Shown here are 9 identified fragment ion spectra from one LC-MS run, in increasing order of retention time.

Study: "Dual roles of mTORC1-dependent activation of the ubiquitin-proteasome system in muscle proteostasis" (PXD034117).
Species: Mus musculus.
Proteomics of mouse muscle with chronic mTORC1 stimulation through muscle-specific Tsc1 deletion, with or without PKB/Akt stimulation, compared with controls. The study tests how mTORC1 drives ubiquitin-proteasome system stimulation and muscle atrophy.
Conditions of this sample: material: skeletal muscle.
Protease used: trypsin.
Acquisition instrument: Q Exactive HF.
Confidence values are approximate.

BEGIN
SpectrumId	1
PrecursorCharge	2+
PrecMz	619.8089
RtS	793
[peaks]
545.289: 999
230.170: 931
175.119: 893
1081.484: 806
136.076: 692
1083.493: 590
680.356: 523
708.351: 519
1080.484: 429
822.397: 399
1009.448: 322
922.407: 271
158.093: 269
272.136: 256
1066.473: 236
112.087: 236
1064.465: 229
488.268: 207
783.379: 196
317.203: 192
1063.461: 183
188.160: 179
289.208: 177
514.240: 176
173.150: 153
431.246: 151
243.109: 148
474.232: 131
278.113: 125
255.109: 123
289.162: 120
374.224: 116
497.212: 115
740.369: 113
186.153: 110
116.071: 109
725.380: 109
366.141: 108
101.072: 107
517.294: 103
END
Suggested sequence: [TMT6plex]-SGGGGYNQNR
Estimated confidence: 0.99
Monoisotopic mass: 1237.6003 Da | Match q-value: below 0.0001 | From protein: Heterogeneous nuclear ribonucleoprotein U-like protein 1 (Hnrnpul1, Q8VDM6) | Position in protein: 665-674 | Protein's organism: Mus musculus | Neutral mass: 1237.603 Da | Stretches of unproven order: none
Ions assigned: 545.289 = b5 | 230.170 = whole tag | 175.119 = y1 | 136.076 = imm. Y | 680.356 = a6 | 708.351 = b6 | 822.397 = b7 | 922.407 = y9 | 158.093 = y1-NH3 | 272.136 = y2-NH3 | 112.087 = imm. R-NH3 | 488.268 = b4 | 317.203 = b1 | 289.208 = a1 | 514.240 = y4-NH3 | 431.246 = b3 | 243.109 = NQ internal | 278.113 = YN internal | 289.162 = y2 | 374.224 = b2 | 101.072 = imm. Q | 517.294 = a5

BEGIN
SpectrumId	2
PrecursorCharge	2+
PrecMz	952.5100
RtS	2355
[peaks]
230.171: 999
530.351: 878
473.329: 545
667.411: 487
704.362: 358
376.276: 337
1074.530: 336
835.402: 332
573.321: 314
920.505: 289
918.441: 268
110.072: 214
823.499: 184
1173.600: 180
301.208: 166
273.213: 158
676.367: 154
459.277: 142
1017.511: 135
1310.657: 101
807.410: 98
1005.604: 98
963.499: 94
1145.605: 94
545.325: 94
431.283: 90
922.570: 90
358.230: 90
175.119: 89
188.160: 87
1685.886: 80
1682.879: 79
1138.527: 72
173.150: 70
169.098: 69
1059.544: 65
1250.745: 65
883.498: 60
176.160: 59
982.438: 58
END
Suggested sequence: [TMT6plex]-AGTNMMM[Oxidation]VGVHGPK[TMT6plex]
Estimated confidence: 0.98
Monoisotopic mass: 1902.9884 Da | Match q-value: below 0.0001 | From protein: Filamin-C (Flnc, Q8VHX6) | Position in protein: 2664-2677 | Protein's organism: Mus musculus | Neutral mass: 1903.005 Da | Stretches of unproven order: none
Ions assigned: 230.171 = whole tag | 530.351 = y3 | 473.329 = y2 | 667.411 = y4 | 704.362 = b5 | 376.276 = y1 | 1074.530 = b9-CH4SO | 835.402 = b6 | 573.321 = b4 | 920.505 = parent-CH4SO++ | 918.441 = b7-CH4SO | 110.072 = imm. H | 823.499 = y6 | 1173.600 = b10-CH4SO | 301.208 = b1 | 273.213 = a1 | 676.367 = a5 | 459.277 = b3 | 1017.511 = b8-CH4SO | 1310.657 = b11-CH4SO | 807.410 = a6 | 1005.604 = y8-CH4SO | 545.325 = a4 | 431.283 = a3 | 922.570 = y7 | 358.230 = b2 | 1138.527 = b9 | 982.438 = b7

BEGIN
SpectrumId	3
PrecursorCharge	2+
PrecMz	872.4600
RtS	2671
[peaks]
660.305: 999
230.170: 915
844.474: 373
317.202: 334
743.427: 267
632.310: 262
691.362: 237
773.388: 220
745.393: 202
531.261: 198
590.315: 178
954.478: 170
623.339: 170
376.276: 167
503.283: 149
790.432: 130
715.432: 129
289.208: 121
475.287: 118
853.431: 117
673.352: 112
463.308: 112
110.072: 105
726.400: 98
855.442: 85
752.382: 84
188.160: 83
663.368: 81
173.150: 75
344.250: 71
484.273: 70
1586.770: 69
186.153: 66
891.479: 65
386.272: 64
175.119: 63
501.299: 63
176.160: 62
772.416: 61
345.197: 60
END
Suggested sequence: [TMT6plex]-SWSTVTTEC[Carbamidomethyl]SK[TMT6plex]
Estimated confidence: 0.99
Monoisotopic mass: 1742.8915 Da | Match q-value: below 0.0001 | From protein: Titin (Ttn, A2ASS6) | Position in protein: 21621-21631 | Protein's organism: Mus musculus | Neutral mass: 1742.905 Da | Stretches of unproven order: none
Ions assigned: 230.170 = whole tag | 317.202 = b1 | 691.362 = b4 | 590.315 = b3 | 954.478 = y6 | 623.339 = y3 | 376.276 = y1 | 503.283 = b2 | 790.432 = b5 | 289.208 = a1 | 475.287 = a2 | 853.431 = y5 | 673.352 = b4-H2O | 463.308 = y2 | 752.382 = y4 | 663.368 = a4 | 891.479 = b6 | 772.416 = b5-H2O

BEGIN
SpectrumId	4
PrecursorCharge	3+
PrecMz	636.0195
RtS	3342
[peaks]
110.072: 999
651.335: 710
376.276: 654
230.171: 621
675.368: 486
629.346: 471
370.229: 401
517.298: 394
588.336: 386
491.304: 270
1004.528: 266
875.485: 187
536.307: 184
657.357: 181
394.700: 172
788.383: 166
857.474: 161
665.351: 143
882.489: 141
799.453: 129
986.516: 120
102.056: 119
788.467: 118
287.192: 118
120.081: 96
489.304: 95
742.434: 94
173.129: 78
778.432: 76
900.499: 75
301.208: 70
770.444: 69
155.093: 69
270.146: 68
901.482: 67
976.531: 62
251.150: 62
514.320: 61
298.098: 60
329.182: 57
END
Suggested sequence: [TMT6plex]-AVNDLGTVEIEC[Carbamidomethyl]K[TMT6plex]
Estimated confidence: 0.99
Monoisotopic mass: 1905.0283 Da | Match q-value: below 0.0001 | From protein: Myosin-binding protein C, slow-type (Mybpc1, A0A571BEN1) | Position in protein: 1090-1102 | Protein's organism: Mus musculus | Neutral mass: 1905.037 Da | Stretches of unproven order: V2-N3, V8-E9
Ions assigned: 376.276 = y1 | 230.171 = whole tag | 629.346 = b4 | 536.307 = y2 | 665.351 = y3 | 882.489 = b7-H2O | 799.453 = b6 | 102.056 = imm. E | 742.434 = b5 | 778.432 = y4 | 900.499 = b7 | 301.208 = b1 | 514.320 = b3

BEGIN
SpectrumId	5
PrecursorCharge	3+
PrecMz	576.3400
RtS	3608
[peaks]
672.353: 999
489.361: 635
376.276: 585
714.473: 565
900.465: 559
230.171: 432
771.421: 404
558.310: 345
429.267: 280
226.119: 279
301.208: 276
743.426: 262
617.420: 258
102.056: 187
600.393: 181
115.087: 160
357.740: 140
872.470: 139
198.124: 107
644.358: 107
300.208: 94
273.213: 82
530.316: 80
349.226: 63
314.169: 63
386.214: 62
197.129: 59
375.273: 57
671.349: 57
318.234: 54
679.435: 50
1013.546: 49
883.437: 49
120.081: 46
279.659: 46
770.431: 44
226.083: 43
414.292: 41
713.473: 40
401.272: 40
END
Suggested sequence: [TMT6plex]-AQENVELPQLK[TMT6plex]
Estimated confidence: 0.90
Monoisotopic mass: 1726.0031 Da | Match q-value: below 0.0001 | From protein: A-kinase anchor protein 12 (Akap12, Q9WTQ5) | Position in protein: 845-855 | Protein's organism: Mus musculus | Neutral mass: 1725.998 Da | Stretches of unproven order: none
Ions assigned: 672.353 = b4 | 489.361 = y2 | 376.276 = y1 | 714.473 = y4 | 900.465 = b6 | 230.171 = whole tag | 771.421 = b5 | 558.310 = b3 | 429.267 = b2 | 226.119 = PQ internal | 301.208 = b1 | 743.426 = a5 | 617.420 = y3 | 102.056 = imm. E | 600.393 = y3-NH3 | 357.740 = y4++ | 872.470 = a6 | 198.124 = PQ-CO internal | 644.358 = a4 | 273.213 = a1 | 530.316 = a3 | 349.226 = y4-NH3++ | 1013.546 = b7 | 883.437 = b6-NH3 | 401.272 = a2

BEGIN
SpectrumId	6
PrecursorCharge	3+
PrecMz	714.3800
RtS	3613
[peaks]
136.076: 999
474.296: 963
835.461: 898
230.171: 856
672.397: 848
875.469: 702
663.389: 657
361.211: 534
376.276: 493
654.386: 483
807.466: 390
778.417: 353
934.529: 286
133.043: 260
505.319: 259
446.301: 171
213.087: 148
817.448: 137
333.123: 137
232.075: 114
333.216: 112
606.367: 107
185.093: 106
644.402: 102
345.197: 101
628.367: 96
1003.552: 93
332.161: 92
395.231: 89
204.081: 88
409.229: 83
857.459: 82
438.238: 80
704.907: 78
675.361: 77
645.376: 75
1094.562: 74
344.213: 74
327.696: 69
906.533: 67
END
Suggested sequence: [TMT6plex]-MLPTYVC[Carbamidomethyl]ATPDGTEK[TMT6plex]
Estimated confidence: 0.90
Monoisotopic mass: 2140.0950 Da | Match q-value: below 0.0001 | From protein: Hexokinase-2 (Hk2, O08528) | Position in protein: 511-525 | Protein's organism: Mus musculus | Neutral mass: 2140.118 Da | Stretches of unproven order: P3-T4, A8-T9
Ions assigned: 136.076 = imm. Y | 474.296 = b2 | 835.461 = b5 | 230.171 = whole tag | 672.397 = b4 | 875.469 = y6 | 663.389 = y4 | 361.211 = b1 | 376.276 = y1 | 654.386 = b4-H2O | 807.466 = a5 | 778.417 = y5 | 934.529 = b6 | 133.043 = imm. C(cam) | 505.319 = y2 | 446.301 = a2 | 213.087 = PD internal | 817.448 = b5-H2O | 333.123 = C[Carbamidomethyl]AT internal | 232.075 = C[Carbamidomethyl]A internal | 333.216 = a1 | 606.367 = y3 | 185.093 = PD-CO internal | 644.402 = a4 | 204.081 = C[Carbamidomethyl]A-CO internal | 857.459 = y6-H2O | 438.238 = y6++ | 645.376 = y4-H2O | 1094.562 = b7 | 906.533 = a6

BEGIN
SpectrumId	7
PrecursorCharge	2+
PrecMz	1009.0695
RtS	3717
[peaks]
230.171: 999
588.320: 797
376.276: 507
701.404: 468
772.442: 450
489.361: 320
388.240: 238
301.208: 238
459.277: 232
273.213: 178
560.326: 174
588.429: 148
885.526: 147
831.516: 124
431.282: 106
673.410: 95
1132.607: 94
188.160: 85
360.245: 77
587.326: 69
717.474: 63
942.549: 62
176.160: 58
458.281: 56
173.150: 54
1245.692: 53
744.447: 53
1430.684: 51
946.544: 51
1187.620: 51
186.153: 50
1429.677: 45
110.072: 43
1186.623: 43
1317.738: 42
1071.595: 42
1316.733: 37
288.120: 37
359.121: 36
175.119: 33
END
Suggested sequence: [TMT6plex]-ASAELALGENNEVLK[TMT6plex] via the M+1 peak
Estimated confidence: 0.90
Monoisotopic mass: 2015.1305 Da | Neutral mass: 2016.124 Da (M+1 peak) | Stretches of unproven order: none
Ions assigned: 230.171 = whole tag | 588.320 = b4 | 376.276 = y1 | 701.404 = b5 | 772.442 = b6 | 489.361 = y2 | 388.240 = b2 | 301.208 = b1 | 459.277 = b3 | 273.213 = a1 | 560.326 = a4 | 588.429 = y3 | 885.526 = b7 | 831.516 = y5 | 431.282 = a3 | 673.410 = a5 | 360.245 = a2 | 717.474 = y4 | 942.549 = b8 | 744.447 = a6 | 1071.595 = b9 | 288.120 = SAE internal

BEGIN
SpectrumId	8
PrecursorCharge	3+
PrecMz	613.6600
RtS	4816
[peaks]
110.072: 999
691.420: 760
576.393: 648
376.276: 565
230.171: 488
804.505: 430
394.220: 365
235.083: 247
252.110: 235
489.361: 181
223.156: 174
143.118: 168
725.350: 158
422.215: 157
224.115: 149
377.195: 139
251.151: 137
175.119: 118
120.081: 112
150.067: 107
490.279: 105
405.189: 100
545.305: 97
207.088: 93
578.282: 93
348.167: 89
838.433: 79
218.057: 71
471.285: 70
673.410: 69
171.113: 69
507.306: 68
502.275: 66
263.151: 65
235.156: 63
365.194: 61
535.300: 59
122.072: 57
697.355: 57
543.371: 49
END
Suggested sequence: [TMT6plex]-C[Carbamidomethyl]TSFLVDELGVVDR
Estimated confidence: 0.90
Monoisotopic mass: 1837.9447 Da | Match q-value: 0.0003 | From protein: Mitofusin-2 (Mfn2, Q80U63) | Position in protein: 281-294 | Protein's organism: Mus musculus | Neutral mass: 1837.958 Da | Stretches of unproven order: C1-S3, V6-D7, E8-L9, G10-D13
Ions assigned: 230.171 = whole tag | 394.220 = y7++ | 725.350 = b4 | 175.119 = y1 | 120.081 = imm. F | 545.305 = y5 | 578.282 = b3 | 838.433 = b5 | 697.355 = a4

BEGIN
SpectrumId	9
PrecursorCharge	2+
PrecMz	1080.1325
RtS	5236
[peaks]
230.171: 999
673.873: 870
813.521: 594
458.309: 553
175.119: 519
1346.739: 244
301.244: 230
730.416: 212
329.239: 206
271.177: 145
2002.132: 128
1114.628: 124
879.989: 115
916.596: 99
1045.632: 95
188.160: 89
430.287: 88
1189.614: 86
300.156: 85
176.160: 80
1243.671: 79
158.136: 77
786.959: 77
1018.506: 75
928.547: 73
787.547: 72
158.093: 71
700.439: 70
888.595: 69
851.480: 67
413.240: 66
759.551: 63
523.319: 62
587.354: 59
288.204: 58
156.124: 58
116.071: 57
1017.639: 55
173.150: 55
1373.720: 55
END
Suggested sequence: [TMT6plex]-VTK[TMT6plex]EEWDIIEGLIR
Estimated confidence: 0.99
Monoisotopic mass: 2158.2403 Da | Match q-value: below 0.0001 | From protein: 2,4-dienoyl-CoA reductase [(3E)-enoyl-CoA-producing], mitochondrial (Decr1, Q9CQ62) | Position in protein: 317-330 | Protein's organism: Mus musculus | Neutral mass: 2158.250 Da | Stretches of unproven order: none
Ions assigned: 230.171 = whole tag | 673.873 = b7++ | 813.521 = y7 | 458.309 = y4 | 175.119 = y1 | 1346.739 = b7 | 301.244 = a1 | 730.416 = b8++ | 329.239 = b1 | 271.177 = y2-NH3 | 1114.628 = y9 | 879.989 = b11++ | 916.596 = b4 | 1045.632 = b5 | 430.287 = b2 | 300.156 = IEG internal | 1243.671 = y10 | 786.959 = b9++ | 928.547 = y8 | 787.547 = b3 | 158.093 = y1-NH3 | 700.439 = y6 | 888.595 = a4 | 851.480 = b10++ | 413.240 = IIEG internal | 759.551 = a3 | 587.354 = y5 | 288.204 = y2 | 1017.639 = a5